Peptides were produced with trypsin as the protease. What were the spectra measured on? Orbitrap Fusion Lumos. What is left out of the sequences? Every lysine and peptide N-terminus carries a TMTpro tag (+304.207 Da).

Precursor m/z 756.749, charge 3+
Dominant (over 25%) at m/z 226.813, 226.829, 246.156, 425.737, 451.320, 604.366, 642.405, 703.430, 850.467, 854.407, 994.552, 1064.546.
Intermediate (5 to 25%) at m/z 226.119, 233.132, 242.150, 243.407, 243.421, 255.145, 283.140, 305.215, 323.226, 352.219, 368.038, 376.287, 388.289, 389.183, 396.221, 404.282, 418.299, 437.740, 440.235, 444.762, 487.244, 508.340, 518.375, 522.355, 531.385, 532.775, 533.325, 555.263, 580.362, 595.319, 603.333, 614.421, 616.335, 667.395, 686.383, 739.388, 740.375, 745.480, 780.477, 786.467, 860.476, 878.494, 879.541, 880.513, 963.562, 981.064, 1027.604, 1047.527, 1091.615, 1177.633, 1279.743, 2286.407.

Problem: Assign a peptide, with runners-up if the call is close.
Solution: LN(deam)AVM(ox)IQIPIGLEDQHR
Certainty: confident

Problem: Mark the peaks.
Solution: 305.215 -> intact tag, 389.183 -> int(M(ox)IQ), 418.299 -> b1, 440.235 -> y3, 532.775 -> y9(2+), 533.325 -> b2, 555.263 -> y4, 604.366 -> b3, 703.430 -> b4, 786.467 -> b5-CH4SO, 850.467 -> b5, 854.407 -> y7, 1027.604 -> b7-CH4SO, 1047.527 -> y9-NH3, 1064.546 -> y9, 1091.615 -> b7, 1177.633 -> y10

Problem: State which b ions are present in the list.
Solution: b1, b2, b3, b4, b5 and b7.